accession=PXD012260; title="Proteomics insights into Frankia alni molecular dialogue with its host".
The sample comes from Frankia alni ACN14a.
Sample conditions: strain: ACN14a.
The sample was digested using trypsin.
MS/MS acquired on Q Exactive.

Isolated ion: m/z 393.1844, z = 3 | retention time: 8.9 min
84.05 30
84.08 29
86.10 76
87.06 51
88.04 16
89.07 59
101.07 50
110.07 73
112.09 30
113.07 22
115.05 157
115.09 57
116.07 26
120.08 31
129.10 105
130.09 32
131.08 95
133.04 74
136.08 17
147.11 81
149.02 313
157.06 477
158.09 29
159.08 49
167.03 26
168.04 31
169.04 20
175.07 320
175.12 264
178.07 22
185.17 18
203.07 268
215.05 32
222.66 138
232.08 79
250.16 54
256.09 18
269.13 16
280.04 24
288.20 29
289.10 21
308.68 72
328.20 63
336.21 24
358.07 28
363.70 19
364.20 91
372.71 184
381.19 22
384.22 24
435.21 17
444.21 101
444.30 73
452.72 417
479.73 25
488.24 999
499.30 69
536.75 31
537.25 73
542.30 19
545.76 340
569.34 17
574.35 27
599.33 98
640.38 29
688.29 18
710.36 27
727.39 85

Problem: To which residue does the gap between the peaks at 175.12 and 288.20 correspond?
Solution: The distance between the peaks is 113.08, which fits the residue mass of leucine or isoleucine (L/I), 113.08.

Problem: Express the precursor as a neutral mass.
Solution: 1176.531 Da. Working: subtract the proton mass 1.00728 from the m/z, then multiply by 3.

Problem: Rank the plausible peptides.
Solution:
1. SDAC(cam)QGDRIR - high

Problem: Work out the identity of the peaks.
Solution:
immonium Q-NH3: 84.05
immonium L/I: 86.10
immonium D: 88.04
immonium Q: 101.07
immonium R-NH3: 112.09
immonium C(cam): 133.04
y1-NH3: 158.09
a2: 175.07
y1: 175.12
b2: 203.07
y3++: 222.66
internal AC(cam): 232.08
b3-H2O: 256.09
y2: 288.20
internal C(cam)Q: 289.10
y5++: 308.68
y6-H2O++: 363.70
y6-NH3++: 364.20
y6++: 372.71
y7-NH3++: 444.21
y3: 444.30
y7++: 452.72
y8-NH3++: 479.73
y8++: 488.24
y9-H2O++: 536.75
y9-NH3++: 537.25
y4-NH3: 542.30
y9++: 545.76
y5-NH3: 599.33
y6-NH3: 727.39

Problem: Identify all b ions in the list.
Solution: b2.

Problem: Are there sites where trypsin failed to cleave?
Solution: The sequence shows 1: after R8.

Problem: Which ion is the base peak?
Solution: That peak, m/z 488.24, is y8++: the last 8 residues (ACQGDRIR), charge 2+.